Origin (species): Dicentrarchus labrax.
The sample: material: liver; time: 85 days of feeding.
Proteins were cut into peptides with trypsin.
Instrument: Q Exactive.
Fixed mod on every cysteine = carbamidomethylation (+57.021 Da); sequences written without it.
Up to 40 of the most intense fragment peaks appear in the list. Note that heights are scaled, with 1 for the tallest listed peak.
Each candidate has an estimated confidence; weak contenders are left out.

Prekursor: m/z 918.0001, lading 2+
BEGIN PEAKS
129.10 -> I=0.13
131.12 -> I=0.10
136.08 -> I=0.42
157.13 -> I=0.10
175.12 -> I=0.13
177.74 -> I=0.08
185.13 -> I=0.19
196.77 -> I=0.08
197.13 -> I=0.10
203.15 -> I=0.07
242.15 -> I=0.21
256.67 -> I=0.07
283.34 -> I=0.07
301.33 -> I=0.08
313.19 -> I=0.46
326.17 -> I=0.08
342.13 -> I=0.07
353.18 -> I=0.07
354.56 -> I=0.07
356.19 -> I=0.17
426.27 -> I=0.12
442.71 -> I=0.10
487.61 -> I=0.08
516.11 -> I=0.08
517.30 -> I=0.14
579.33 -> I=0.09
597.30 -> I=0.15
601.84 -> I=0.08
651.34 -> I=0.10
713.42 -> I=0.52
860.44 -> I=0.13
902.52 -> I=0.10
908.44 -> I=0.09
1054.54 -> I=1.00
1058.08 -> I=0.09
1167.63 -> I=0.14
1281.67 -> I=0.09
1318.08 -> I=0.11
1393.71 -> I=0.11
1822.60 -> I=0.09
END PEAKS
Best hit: ALQIQNIPEDPVEQLK, 99%
Modified residues: none; Monoisotopic mass: 1833.9836 Da; Observed mass: 1833.986 Da; Stretches of unproven order: A1-L2, P8-D10, P11-V12, E13-K16
Assignments: [(129.10, "y1-H2O"), (157.13, "a2"), (185.13, "b2"), (197.13, "PV internal"), (242.15, "LQ internal"), (313.19, "b3"), (326.17, "PVE internal"), (342.13, "PED internal"), (356.19, "IQN internal"), (426.27, "b4"), (517.30, "y4"), (651.34, "b6-NH3"), (713.42, "y6"), (1054.54, "y9"), (1167.63, "y10"), (1281.67, "y11")]